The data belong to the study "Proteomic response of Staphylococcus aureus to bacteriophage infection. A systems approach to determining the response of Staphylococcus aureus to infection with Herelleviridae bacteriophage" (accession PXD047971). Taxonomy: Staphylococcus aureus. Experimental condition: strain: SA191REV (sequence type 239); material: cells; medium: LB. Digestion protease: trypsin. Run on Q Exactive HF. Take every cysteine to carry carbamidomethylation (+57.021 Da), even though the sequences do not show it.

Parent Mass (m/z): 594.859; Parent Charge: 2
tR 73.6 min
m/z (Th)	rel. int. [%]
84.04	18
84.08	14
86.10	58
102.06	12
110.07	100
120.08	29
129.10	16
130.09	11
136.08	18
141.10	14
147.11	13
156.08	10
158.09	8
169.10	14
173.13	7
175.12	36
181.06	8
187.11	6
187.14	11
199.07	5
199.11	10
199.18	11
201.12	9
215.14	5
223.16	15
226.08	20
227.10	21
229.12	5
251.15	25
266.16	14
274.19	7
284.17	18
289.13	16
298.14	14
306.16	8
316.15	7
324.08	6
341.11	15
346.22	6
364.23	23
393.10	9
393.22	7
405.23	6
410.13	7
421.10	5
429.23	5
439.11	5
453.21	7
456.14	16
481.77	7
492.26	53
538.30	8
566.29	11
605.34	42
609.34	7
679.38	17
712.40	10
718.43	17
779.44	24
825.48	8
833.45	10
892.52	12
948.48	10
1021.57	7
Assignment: LLHLSDILHK
Est. probability: 99%
Modified residues: none
Monoisotopic mass: 1187.7026 Da
Intensity explained: 35%
Bond coverage: 6 of 9
Residues whose order the peaks leave open: S5-D6
Peak labels: imm(K-NH3) (84.08); imm(L/I) (86.10); imm(H) (110.07); y1-H2O+ (129.10); y1-NH3+ (130.09); y1+ (147.11); a2+ (199.18); y2-H2O+ (266.16); y2+ (284.17); internal-LSD (316.15); b3-H2O+ (346.22); b3+ (364.23); internal-LSDI (429.23); internal-HLSD (453.21); y8++ (481.77); b6+ (679.38); y6+ (712.40); y7+ (825.48)
Another precursor seems to contribute: APEIGLATVYR [z=2] - b2+ (169.10); y1+ (175.12); b3+ (298.14); y4+ (538.30); y5+ (609.34); y7+ (779.44); y8+ (892.52); y9+ (1021.57)